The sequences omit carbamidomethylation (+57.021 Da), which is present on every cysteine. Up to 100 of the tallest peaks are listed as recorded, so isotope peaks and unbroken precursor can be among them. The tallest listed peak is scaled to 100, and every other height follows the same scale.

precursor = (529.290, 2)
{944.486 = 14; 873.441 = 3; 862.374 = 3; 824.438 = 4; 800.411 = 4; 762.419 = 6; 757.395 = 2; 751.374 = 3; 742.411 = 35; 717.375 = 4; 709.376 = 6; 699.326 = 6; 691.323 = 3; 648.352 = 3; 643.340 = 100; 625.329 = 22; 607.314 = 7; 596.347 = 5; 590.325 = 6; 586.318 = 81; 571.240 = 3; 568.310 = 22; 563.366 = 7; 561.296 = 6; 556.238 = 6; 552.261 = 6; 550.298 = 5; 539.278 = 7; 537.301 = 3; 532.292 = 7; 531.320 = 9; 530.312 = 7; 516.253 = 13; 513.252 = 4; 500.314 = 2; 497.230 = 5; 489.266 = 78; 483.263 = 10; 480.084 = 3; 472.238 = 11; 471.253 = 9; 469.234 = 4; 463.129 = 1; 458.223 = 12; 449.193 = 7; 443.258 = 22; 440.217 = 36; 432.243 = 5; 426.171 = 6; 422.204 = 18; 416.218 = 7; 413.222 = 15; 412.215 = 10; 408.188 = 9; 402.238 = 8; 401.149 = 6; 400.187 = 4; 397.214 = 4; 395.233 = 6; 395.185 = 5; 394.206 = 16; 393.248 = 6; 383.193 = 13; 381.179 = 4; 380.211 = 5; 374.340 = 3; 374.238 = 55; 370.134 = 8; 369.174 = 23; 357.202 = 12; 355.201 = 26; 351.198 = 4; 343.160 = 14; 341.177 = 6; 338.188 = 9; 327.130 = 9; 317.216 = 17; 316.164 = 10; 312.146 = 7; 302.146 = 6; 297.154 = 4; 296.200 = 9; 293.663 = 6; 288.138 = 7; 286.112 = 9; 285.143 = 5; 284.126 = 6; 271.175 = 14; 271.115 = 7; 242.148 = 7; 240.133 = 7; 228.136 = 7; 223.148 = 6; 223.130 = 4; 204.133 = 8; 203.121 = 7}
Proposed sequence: IAMVGPN[+0.9840]GIGK [very high, 99%]
Modifications: deamidation on N7 | Formula: C46H80N12O14S | Monoisotopic mass: 1056.5638 Da | Cleavages seen: 9 of 10 | Order taken from the database: G10-K11
Assignments:
ion	m/z
y2	204.13
int(GIG)	228.14
int(MVG)	288.14
y6++	293.66
b3	316.16
y3	317.22
int(GPN[+0.9840]G)	327.13
int(N[+0.9840]GIG)	343.16
int(VGPN[+0.9840])	369.17
y4	374.24
int(PN[+0.9840]GI)	383.19
y5-NH3	472.24
y5	489.27
y6	586.32
y7	643.34
y8	742.41
y9	873.44
y10	944.49

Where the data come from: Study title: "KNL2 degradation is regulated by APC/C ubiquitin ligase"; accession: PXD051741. Sample source (organism): Arabidopsis thaliana. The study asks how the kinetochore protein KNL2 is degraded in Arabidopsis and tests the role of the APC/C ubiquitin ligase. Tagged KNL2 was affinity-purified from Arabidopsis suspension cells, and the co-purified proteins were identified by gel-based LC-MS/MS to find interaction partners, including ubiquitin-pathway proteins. Sample conditions: extract: IgG bead affinity purification, in-gel tryptic digest. Protein cleavage by trypsin. Measurements were performed with maXis as the instrument.